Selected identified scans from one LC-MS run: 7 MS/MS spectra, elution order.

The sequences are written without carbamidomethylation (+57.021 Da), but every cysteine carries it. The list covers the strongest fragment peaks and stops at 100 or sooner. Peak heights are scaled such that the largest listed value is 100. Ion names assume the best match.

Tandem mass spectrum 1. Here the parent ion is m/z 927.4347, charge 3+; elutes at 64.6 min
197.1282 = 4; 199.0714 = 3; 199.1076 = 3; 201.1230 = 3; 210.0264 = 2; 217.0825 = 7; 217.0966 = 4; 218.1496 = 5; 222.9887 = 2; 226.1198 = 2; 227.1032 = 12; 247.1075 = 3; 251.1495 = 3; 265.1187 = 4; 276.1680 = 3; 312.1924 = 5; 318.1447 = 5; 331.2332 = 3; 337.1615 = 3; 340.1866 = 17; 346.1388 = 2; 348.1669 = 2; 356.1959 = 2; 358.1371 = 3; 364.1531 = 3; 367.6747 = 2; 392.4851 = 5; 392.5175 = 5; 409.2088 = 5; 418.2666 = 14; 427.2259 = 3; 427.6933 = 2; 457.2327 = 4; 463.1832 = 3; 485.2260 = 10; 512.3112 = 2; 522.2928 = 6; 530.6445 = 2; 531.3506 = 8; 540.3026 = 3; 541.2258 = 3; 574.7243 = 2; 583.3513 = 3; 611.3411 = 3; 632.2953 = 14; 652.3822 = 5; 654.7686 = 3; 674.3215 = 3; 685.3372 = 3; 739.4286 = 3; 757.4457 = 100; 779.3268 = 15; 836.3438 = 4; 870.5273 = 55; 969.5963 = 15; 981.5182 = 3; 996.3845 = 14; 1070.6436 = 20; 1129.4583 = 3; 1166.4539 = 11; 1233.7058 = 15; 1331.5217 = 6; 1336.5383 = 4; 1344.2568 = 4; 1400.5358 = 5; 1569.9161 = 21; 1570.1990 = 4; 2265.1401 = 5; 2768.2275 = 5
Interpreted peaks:
ion	m/z
y2 +AK	218.1496
y3 +L	331.2332
y4 +S	418.2666
y5 +I	531.3506
y7 +PE	757.4457
y8 +L	870.5273
y9 +V	969.5963
y10 +T	1070.6436
y11 +Y	1233.7058
b3 +(pyro)-QVH	348.1669
b4 +H	485.2260
b5 +F	632.2953
b6 +M(ox)	779.3268
b7 +G	836.3438
b8 +C	996.3845
b11 +STF	1331.5217
y2-NH3	201.1230
y7-H2O	739.4286
b10-H2O	1166.4539
b12-H2O	1400.5358
a4	457.2327
SE-H2O internal	199.0714
PE-CO internal	199.1076
SE internal	217.0825
PE internal	227.1032
YT-H2O internal	247.1075
YT internal	265.1187
LPE internal	340.1866
PEISL internal	540.3026
PEISLA internal	611.3411
Hits: {"(pyro)-QVHHFM(ox)GCSTFSEYTVLPEISLAK": 0.90}
Bond coverage: 16 of 23

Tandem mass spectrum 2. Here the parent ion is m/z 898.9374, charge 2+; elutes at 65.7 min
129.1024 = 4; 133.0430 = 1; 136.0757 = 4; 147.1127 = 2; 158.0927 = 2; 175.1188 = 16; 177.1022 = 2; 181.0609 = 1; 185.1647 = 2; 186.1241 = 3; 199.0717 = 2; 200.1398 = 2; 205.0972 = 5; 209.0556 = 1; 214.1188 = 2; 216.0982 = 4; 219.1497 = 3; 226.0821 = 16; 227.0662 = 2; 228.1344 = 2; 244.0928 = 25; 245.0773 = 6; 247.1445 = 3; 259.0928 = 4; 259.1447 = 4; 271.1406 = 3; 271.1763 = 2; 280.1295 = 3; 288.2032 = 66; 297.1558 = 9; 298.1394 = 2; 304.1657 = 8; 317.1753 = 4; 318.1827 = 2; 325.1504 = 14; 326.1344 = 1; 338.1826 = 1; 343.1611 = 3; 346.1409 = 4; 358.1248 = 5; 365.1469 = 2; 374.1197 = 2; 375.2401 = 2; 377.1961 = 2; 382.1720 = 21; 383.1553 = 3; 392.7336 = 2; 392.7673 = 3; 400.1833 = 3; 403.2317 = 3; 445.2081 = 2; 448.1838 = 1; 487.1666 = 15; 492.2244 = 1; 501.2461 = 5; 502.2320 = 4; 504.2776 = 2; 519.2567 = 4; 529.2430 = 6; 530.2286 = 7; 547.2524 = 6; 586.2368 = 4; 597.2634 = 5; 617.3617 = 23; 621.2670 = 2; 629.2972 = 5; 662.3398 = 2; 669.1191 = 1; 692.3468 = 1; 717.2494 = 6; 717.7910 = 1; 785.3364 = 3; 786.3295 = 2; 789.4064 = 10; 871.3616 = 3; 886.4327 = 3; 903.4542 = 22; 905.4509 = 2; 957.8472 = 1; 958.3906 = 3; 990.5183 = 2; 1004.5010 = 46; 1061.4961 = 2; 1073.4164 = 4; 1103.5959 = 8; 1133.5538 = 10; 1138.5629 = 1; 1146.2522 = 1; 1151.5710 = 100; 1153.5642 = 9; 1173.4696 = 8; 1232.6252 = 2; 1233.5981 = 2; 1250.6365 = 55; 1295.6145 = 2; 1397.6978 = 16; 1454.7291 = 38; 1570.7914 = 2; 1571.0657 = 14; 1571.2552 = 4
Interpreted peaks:
ion	m/z
y1 +R	175.1188
y2 +I	288.2032
y3 +D	403.2317
y4 +T	504.2776
y5 +L	617.3617
y7 +GD	789.4064
y8 +N	903.4542
y9 +T	1004.5010
y10 +F	1151.5710
y11 +V	1250.6365
y12 +F	1397.6978
y13 +G	1454.7291
b2 +EN	244.0928
b3 +V	343.1611
b4 +G	400.1833
b5 +F	547.2524
y1-NH3	158.0927
y2-NH3	271.1763
y8-NH3	886.4327
y10-H2O	1133.5538
y11-H2O	1232.6252
b2-H2O	226.0821
b2-NH3	227.0662
b3-H2O	325.1504
b3-NH3	326.1344
b4-H2O	382.1720
b4-NH3	383.1553
b5-H2O	529.2430
b5-NH3	530.2286
b6-NH3	629.2972
a2	216.0982
a5	519.2567
GF-CO internal	177.1022
NV-CO internal	186.1241
GF internal	205.0972
NV internal	214.1188
FV-CO internal	219.1497
FV internal	247.1445
NVG internal	271.1406
VGF internal	304.1657
Hits: {"ENVGFVFTNGDLTDIR": 0.90}
Bond coverage: 13 of 15

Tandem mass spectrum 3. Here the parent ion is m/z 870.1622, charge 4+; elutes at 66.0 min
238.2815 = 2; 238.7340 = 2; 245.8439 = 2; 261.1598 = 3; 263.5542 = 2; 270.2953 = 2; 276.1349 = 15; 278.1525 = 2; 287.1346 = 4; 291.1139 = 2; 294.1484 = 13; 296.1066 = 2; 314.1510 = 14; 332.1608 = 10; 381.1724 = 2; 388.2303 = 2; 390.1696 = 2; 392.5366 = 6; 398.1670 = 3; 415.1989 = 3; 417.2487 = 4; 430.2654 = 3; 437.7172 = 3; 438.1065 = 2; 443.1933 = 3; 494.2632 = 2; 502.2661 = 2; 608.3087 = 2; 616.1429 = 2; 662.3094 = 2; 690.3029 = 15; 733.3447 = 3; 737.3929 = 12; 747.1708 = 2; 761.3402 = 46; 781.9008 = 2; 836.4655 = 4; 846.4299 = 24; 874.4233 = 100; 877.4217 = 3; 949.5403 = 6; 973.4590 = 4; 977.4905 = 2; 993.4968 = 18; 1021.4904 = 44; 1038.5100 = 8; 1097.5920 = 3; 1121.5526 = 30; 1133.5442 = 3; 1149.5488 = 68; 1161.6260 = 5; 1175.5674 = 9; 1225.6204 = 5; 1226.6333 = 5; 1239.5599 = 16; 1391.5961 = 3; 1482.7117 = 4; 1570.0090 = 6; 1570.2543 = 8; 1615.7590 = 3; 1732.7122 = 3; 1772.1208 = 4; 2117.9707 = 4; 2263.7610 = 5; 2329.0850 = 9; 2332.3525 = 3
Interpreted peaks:
ion	m/z
y2 +M(ox)K	294.1484
y4 +SI	494.2632
y5 +N	608.3087
y8 +TTY	973.4590
y10 +HE	1239.5599
y21	2329.0850
b5	690.3029
b6 +A	761.3402
b6 2+	381.1724
b7 +L	874.4233
b7 2+	437.7172
b8 +F	1021.4904
b9 +Q	1149.5488
y2-H2O	276.1349
y4-CH4SO	430.2654
y9-CH4SO	1038.5100
y10-CH4SO	1175.5674
a5	662.3094
a6	733.3447
a7	846.4299
a8	993.4968
a9	1121.5526
LF internal	261.1598
PSF-H2O internal	314.1510
PSF internal	332.1608
PSFLG internal	502.2661
Hits: {"FRCPEALFQPSFLGMEASGIHETTYNSIM(ox)K": 0.90}
Bond coverage: 10 of 29

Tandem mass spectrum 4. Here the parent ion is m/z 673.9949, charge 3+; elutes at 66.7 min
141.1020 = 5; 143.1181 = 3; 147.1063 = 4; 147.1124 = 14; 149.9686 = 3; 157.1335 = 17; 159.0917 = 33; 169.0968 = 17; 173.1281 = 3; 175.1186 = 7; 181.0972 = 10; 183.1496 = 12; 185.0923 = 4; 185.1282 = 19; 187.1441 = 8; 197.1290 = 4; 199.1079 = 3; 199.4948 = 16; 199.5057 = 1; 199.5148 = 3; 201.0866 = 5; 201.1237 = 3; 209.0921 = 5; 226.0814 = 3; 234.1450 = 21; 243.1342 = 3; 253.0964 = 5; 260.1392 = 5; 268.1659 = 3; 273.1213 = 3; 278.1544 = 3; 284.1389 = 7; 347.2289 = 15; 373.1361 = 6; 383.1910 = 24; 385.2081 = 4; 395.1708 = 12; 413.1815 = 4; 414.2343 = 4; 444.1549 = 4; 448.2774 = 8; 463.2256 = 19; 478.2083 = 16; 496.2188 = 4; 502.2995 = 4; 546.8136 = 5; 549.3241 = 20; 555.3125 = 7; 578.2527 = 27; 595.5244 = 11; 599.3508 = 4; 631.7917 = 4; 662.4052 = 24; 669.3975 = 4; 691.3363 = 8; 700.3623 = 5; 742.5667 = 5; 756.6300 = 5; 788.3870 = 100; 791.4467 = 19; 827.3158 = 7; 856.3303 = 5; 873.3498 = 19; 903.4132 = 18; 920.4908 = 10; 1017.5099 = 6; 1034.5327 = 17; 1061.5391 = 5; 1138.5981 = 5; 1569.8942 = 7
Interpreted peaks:
ion	m/z
y1 +K	147.1124
y2 +S	234.1450
y3 +I	347.2289
y4 +T	448.2774
y5 +T	549.3241
y6 +L	662.4052
y7 +E	791.4467
y8 +E	920.4908
y9 +N	1034.5327
b3 +EPW	413.1815
b7	873.3498
y9-NH3	1017.5099
b2-H2O	209.0921
b3-H2O	395.1708
b4-H2O	496.2188
b7-NH3	856.3303
a2	199.1079
NEE internal	373.1361
immonium W	159.0917
Hits: {"EPWTMNNLNEELTTISK": 0.99}
Bond coverage: 11 of 16

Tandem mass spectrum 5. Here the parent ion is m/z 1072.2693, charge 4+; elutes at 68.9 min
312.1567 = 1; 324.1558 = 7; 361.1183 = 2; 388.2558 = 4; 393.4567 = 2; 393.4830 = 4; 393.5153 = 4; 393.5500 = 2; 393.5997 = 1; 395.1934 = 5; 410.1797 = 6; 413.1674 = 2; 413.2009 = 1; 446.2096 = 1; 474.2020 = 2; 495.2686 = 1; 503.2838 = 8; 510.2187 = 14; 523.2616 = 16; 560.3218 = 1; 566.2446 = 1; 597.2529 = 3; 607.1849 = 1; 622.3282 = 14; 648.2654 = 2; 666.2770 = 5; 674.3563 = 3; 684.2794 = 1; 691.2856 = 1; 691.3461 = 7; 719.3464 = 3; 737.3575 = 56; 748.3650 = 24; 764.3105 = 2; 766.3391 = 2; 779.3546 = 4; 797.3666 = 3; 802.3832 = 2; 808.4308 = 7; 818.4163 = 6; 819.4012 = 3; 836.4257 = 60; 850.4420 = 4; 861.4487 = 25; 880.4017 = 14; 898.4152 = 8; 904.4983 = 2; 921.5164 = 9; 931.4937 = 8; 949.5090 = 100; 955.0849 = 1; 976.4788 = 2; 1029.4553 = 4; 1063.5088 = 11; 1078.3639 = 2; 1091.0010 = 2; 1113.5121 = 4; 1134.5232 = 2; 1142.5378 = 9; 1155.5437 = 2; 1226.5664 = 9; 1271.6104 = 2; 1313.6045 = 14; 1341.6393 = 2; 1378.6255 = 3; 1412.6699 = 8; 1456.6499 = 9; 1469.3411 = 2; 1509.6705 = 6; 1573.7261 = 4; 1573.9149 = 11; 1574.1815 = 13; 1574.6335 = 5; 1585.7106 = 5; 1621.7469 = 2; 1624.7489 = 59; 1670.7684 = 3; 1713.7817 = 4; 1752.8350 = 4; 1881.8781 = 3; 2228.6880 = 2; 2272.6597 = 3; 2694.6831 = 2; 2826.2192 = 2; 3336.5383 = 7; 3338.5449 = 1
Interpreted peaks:
ion	m/z
y3 +IQK	388.2558
y4 +D	503.2838
y6 +GM	691.3461
y7 +G	748.3650
y8 +I	861.4487
y9 +D	976.4788
y10 +S	1063.5088
y11 +Y	1226.5664
y12 +S	1313.6045
y13 +V	1412.6699
y15 +PD	1624.7489
y16 +K	1752.8350
y17 +E	1881.8781
b4	410.1797
b5 +L	523.2616
b6 +V	622.3282
b7 +D	737.3575
b8 +V	836.4257
b9 +L	949.5090
b32 3+	1142.5378
b7-H2O	719.3464
b8-H2O	818.4163
b8-NH3	819.4012
b9-H2O	931.4937
a5	495.2686
a8	808.4308
a9	921.5164
PDV internal	312.1567
PPE internal	324.1558
GGMD internal	361.1183
PPEA internal	395.1934
PEAD internal	413.1674
PPEAD internal	510.2187
PPEADS internal	597.2529
Hits: {"HSNALVDVLPPEADSSITMLQADEKPDVSYSDIGGMDIQK": 0.90}
Bond coverage: 19 of 39

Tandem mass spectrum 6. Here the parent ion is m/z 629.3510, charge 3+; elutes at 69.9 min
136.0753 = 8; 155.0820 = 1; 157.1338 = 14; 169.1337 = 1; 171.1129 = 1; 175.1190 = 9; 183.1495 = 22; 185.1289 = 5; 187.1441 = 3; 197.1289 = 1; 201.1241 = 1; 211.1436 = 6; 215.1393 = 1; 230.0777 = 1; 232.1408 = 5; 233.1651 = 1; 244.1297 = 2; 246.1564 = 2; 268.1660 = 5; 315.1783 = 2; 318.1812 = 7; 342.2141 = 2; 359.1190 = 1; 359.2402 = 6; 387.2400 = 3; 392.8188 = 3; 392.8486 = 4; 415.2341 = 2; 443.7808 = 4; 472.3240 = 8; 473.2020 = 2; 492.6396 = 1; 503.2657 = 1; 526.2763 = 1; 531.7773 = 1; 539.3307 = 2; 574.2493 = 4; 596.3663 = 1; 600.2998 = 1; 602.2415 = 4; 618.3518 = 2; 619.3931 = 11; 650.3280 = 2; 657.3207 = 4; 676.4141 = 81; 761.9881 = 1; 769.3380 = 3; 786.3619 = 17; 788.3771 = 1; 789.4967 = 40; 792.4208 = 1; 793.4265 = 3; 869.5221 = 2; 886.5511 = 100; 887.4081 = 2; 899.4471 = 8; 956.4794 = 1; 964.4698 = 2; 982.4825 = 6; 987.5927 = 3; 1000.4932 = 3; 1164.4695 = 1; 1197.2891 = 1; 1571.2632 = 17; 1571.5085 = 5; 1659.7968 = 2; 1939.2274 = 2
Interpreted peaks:
ion	m/z
y1 +R	175.1190
y2 +A	246.1564
y3 +L	359.2402
y4 +I	472.3240
y5 +F	619.3931
y6 +G	676.4141
y7 +L	789.4967
y8 +P	886.5511
y8 2+	443.7808
y9 +T	987.5927
b2 +AL	185.1289
b6	657.3207
b7 +E	786.3619
b8 +L	899.4471
b9 +T	1000.4932
y3-NH3	342.2141
y8-NH3	869.5221
b7-NH3	769.3380
b9-H2O	982.4825
a2	157.1338
LG internal	171.1129
PL-CO internal	183.1495
LT-CO internal	187.1441
LT-H2O internal	197.1289
PL internal	211.1436
LT internal	215.1393
ND internal	230.0777
DK internal	244.1297
PLG internal	268.1660
LGF internal	318.1812
NDE internal	359.1190
PLGF internal	415.2341
DKND internal	473.2020
Hits: {"ALDKNDELTPLGFILAR": 0.99}
Bond coverage: 12 of 16

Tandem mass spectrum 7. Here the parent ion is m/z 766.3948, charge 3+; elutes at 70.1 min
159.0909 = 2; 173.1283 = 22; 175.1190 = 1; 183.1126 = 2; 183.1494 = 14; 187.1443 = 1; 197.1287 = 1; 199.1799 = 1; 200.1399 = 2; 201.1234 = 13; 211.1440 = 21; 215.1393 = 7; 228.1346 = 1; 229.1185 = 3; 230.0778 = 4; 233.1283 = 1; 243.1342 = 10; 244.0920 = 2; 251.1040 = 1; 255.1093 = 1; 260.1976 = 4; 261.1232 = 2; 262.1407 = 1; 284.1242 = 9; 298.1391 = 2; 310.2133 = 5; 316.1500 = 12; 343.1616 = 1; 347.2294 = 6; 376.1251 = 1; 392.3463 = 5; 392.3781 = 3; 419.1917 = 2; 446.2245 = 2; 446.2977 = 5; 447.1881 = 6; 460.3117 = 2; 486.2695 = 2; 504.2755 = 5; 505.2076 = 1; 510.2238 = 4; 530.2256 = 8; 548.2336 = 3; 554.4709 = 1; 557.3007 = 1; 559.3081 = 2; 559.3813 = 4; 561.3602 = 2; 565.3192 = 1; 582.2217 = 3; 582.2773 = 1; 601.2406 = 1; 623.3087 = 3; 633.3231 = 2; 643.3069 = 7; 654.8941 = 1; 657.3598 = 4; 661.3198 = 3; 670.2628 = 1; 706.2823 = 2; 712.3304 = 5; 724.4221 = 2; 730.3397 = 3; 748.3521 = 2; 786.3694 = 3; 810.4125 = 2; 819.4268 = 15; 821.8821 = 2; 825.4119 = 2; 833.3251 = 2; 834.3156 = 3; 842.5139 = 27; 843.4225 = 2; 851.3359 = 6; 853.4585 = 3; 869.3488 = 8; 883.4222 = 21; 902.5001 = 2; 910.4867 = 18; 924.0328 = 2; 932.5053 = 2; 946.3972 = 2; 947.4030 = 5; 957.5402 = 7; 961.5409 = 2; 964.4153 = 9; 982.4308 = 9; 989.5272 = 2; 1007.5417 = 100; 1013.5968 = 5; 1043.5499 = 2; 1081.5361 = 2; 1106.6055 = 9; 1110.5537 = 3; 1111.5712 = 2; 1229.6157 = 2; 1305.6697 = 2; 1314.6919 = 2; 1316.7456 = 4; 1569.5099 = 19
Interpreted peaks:
ion	m/z
y2 +DK	262.1407
y4 +TM(ox)	510.2238
y5 +L	623.3087
y6 +Y	786.3694
y7 +P	883.4222
y9 +NL	1110.5537
b2 +IE	243.1342
y4-CH4SO	446.2245
y5-CH4SO	559.3081
y7-CH4SO	819.4268
y8-CH4SO	932.5053
y11-NH3 2+	661.3198
a2	215.1393
Hits: {"IELSSSLQTDINLPYLTM(ox)DK": 0.90}
Bond coverage: 7 of 19

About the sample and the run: Species sampled: Schistosoma mansoni. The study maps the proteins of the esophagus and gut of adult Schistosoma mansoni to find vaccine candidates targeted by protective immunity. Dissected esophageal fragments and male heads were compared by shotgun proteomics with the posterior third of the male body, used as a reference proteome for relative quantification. Experimental condition: material: esophageal fragment; time: adult, 45 days after mouse infection. Digestion: trypsin.